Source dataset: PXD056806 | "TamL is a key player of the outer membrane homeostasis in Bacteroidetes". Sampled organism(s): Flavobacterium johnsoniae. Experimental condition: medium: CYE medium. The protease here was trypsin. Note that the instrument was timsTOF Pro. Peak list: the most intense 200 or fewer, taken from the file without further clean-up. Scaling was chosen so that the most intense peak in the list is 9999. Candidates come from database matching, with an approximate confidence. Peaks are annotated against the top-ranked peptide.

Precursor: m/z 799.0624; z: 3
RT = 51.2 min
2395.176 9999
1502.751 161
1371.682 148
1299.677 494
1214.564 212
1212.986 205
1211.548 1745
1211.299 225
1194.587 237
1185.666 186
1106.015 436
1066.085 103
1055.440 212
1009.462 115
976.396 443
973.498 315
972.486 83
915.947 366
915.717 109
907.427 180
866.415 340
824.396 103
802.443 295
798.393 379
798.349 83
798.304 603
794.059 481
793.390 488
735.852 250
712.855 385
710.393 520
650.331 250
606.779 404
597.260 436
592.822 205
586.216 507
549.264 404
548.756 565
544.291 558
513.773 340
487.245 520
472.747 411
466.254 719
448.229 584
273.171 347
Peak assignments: parent (2395.176), b10 (1211.548), y11 (1299.677), parent-NH3(3+) (793.390), y11(2+) (650.331), y10(2+) (592.822)
Suggested sequence: FVMEFSLQNDGTPTYNLKYK [weak]
Observed mass: 2394.165 Da